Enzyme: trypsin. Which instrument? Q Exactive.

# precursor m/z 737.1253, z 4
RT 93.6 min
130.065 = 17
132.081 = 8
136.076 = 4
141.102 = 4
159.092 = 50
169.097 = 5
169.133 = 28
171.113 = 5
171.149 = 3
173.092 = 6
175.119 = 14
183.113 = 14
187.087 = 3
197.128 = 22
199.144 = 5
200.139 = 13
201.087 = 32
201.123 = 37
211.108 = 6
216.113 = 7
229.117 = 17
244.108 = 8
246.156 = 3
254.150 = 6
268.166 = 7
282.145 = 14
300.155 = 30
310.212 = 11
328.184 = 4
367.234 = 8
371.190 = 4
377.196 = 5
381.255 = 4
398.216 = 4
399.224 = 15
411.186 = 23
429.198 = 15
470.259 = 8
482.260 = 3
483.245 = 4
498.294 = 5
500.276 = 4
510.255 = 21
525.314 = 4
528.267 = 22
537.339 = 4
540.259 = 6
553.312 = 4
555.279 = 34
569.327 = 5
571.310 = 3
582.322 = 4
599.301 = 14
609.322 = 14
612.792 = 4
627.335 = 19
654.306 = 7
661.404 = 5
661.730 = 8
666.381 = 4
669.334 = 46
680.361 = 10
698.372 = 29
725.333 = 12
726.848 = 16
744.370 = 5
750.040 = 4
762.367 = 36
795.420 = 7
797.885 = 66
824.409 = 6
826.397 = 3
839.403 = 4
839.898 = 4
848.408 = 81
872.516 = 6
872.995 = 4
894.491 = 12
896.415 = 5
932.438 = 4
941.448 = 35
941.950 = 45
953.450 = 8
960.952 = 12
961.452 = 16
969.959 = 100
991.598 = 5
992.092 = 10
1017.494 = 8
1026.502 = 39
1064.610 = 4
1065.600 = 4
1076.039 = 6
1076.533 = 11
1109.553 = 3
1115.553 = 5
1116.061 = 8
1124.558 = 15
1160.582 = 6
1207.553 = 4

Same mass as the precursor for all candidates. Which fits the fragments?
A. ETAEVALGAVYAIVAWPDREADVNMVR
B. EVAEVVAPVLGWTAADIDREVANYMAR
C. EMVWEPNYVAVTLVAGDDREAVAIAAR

Answer: B
Per candidate, the matched b and y ions number 2 for A, 30 for B and 2 for C.

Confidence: secure
Assignments:
  136.076 imm. Y
  141.102 internal AP-CO
  159.092 imm. W
  169.097 internal AP
  169.133 internal PV-CO
  171.113 internal VA
  171.149 internal VV-CO
  173.092 internal TA
  175.119 y1
  197.128 internal PV
  199.144 internal VV
  201.087 internal AE
  201.123 a2
  211.108 b2-H2O
  216.113 internal GW-CO
  229.117 b2
  244.108 internal GW
  246.156 y2
  268.166 internal VAP
  282.145 b3-H2O
  300.155 b3
  310.212 internal PVL
  328.184 internal EVV
  367.234 internal VVAP
  371.190 internal AADI
  377.196 y3
  381.255 internal APVL
  399.224 internal VAEV
  411.186 b4-H2O
  429.198 b4
  500.276 a5
  510.255 b5-H2O
  528.267 b5
  540.259 y4
  553.312 internal PVLGW
  555.279 y9++
  609.322 b6-H2O
  612.792 y10++
  627.335 b6
  654.306 y5
  669.334 y11++
  680.361 b7-H2O
  698.372 b7
  725.333 y6
  726.848 y12++
  750.040 y20+++
  762.367 y13++
  795.420 b8
  797.885 y14++
  824.409 y7
  839.403 y15-H2O++
  839.898 y15-NH3++
  848.408 y15++
  894.491 b9
  932.438 y16-H2O++
  941.448 y16++
  941.950 y16++ isotope
  953.450 y8
  960.952 y17-H2O++
  961.452 y17-NH3++
  969.959 y17++
  1017.494 y18-H2O++
  1026.502 y18++
  1076.039 y19++
  1076.533 y19++ isotope
  1109.553 y9
  1115.553 y20-H2O++
  1116.061 y20-H2O++ isotope
  1124.558 y20++
  1207.553 y10-NH3